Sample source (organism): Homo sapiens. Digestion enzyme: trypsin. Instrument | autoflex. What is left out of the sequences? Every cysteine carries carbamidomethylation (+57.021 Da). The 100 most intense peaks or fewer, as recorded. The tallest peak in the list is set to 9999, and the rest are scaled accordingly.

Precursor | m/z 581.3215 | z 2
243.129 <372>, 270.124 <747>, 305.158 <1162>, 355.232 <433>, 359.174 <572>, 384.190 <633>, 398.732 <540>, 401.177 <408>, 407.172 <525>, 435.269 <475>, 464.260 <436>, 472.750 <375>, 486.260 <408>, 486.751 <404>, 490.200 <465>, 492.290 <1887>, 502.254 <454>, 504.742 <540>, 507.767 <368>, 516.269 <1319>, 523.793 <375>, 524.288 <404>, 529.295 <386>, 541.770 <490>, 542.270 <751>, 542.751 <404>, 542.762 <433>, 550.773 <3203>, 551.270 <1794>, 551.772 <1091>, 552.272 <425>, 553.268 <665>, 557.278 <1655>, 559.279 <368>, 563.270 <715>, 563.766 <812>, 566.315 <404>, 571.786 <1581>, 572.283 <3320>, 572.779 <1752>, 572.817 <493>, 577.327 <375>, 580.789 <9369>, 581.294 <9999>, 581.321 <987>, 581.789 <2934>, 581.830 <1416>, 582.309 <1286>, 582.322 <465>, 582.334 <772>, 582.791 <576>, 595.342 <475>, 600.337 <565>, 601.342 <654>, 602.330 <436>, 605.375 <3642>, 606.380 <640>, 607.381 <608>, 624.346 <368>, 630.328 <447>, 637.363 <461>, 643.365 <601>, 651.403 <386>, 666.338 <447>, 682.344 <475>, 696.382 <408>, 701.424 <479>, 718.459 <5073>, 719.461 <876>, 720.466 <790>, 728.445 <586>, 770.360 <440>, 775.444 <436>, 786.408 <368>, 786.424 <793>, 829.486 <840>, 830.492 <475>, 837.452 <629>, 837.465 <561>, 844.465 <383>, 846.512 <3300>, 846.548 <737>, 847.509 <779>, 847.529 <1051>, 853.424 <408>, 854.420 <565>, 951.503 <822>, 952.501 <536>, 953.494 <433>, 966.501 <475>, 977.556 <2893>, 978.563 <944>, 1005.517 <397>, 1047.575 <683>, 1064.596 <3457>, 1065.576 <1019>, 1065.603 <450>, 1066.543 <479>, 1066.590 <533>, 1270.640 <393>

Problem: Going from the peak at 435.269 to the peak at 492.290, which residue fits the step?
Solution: Measured gap 57.021 versus residue mass 57.021: a match to glycine (G).

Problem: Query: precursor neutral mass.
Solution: 1160.628 Da [(m/z − 1.00728) × 2].

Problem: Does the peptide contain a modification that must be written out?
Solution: Nope.

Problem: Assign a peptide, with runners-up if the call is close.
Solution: PSMQLLGLFR [0.99]

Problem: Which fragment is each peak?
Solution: {"435.269": "y3", "492.290": "y4", "605.375": "y5", "718.459": "y6", "846.512": "y7", "977.556": "y8", "1064.596": "y9", "557.278": "b5", "305.158": "y2-NH3", "701.424": "y6-NH3", "829.486": "y7-NH3", "1047.575": "y9-NH3", "523.793": "y9-H2O 2+", "524.288": "y9-NH3 2+", "572.817": "prec-NH3 2+", "581.321": "prec 2+", "355.232": "internal-QLL", "606.380": "y5 iso1", "719.461": "y6 iso1", "720.466": "y6 iso2", "830.492": "y7-NH3 iso1", "847.509": "y7 iso1", "978.563": "y8 iso1", "1065.603": "y9 iso1"}

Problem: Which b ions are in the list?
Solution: b5.

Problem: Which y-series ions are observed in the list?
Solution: y3, y4, y5, y6, y7, y8 and y9.